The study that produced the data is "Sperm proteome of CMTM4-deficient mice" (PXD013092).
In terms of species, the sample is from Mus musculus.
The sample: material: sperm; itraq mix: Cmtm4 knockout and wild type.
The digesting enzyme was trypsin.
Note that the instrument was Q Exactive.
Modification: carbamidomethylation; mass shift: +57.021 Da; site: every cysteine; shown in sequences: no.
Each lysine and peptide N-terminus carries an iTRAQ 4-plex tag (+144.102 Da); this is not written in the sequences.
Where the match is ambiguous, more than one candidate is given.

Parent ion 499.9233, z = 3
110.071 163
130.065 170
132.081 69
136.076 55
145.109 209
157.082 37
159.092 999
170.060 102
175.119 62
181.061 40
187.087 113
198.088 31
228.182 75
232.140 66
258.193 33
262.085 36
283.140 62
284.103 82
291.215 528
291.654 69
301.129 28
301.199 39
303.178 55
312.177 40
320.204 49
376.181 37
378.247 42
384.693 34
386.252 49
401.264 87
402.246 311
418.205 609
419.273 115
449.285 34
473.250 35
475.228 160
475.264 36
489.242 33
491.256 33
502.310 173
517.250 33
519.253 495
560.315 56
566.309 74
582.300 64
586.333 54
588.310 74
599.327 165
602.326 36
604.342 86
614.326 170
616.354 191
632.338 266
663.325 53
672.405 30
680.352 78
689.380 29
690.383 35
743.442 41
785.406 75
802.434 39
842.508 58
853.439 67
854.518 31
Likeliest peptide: SADTLWNM(+15.99)QK - very high, 99%
Molecular formula: C59[13C]6H104N16[15N]2O20S
Intensity explained: 64%
Labelled peaks: y1 at 291.22, y2 at 419.27, y3 at 566.31, y4 at 680.35, b1 at 232.14, b2 at 303.18, b3 at 418.21, b4 at 519.25, b5 at 632.34, y2-H2O at 401.26, y2-NH3 at 402.25, y3-CH4SO at 502.31, y4-CH4SO at 616.35, y4-NH3 at 663.33, y5-CH4SO at 802.43, b5-H2O at 614.33, a4 at 491.26, a5 at 604.34, internal NM(+15.99) at 262.09, internal WN at 301.13, immonium W at 159.09, whole tag at 145.11